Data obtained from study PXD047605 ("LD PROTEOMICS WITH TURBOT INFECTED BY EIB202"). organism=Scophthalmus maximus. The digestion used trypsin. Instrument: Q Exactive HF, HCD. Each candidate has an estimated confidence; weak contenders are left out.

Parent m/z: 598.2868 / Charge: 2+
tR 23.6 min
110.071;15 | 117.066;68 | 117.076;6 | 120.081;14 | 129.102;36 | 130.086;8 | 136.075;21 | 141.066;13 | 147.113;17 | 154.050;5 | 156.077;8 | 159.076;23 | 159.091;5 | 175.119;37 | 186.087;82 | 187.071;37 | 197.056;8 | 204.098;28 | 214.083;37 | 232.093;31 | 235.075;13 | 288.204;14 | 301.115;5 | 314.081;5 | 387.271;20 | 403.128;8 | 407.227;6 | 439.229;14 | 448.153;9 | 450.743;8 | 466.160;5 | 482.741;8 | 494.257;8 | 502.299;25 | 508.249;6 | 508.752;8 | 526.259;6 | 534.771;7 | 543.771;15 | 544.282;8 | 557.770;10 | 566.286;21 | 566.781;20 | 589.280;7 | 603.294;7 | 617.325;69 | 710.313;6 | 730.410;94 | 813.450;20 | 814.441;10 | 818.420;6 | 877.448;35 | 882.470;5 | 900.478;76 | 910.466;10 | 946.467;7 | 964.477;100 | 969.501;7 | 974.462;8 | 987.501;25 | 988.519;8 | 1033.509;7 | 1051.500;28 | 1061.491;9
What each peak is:
117.066,a1
175.119,y1
204.098,a2
214.083,b2-H2O
232.093,b2
235.075,internal SM[+15.9949]
288.204,y2
301.115,b3-H2O
387.271,y3
407.227,y7-CH4SO^2
439.229,y7^2
448.153,b4-H2O
450.743,y8-CH4SO^2
466.160,b4
482.741,y8^2
494.257,y9-CH4SO^2
502.299,y4
526.259,y9^2
566.286,p-CH4SO^2
589.280,p-H2O^2
617.325,y5
730.410,y6
813.450,y7-CH4SO
877.448,y7
900.478,y8-CH4SO
946.467,y8-H2O
964.477,y8
1051.500,y9
Candidate: [+57.0215]-SSSM[+15.9949]LDDVIR
ID confidence: favoured, 75%
Also possible: none